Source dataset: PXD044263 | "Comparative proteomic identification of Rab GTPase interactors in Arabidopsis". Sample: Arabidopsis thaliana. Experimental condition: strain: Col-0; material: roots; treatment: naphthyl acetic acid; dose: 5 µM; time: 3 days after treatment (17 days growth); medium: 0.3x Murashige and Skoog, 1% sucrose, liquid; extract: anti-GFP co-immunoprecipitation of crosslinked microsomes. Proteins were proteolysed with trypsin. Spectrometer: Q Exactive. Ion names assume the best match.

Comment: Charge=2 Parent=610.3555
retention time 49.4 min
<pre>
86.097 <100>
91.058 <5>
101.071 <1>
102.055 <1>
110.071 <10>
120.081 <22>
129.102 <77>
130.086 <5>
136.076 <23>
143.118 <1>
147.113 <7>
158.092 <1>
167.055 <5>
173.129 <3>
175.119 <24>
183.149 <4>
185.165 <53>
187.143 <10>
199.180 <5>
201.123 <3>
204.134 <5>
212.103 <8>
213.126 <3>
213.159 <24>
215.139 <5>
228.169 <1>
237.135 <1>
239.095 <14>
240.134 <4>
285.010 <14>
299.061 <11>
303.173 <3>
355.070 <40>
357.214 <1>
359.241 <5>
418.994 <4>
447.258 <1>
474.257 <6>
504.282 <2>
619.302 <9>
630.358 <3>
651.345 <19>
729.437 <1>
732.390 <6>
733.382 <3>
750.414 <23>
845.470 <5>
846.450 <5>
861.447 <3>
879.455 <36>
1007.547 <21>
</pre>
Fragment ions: y1 (175.12), y3 (359.24), y5 (651.35), y6 (750.41), y7 (879.46), y8 (1007.55), y8^2+ (504.28), b2 (213.16), y1-17 (158.09), y6-17 (733.38), y7-18 (861.45), a2 (185.17), internal VK (228.17), internal VKE (357.21), L/I immonium (86.10), E immonium (102.06), Y immonium (136.08)
Candidate peptides:
1) LVKEVYEALR (99%)
PTMs: none | Precursor error: -0.6 ppm | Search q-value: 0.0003 | Precursor neutral mass: 1218.696 Da | Order taken from the database: L1-V2, Y6-E7, A8-L9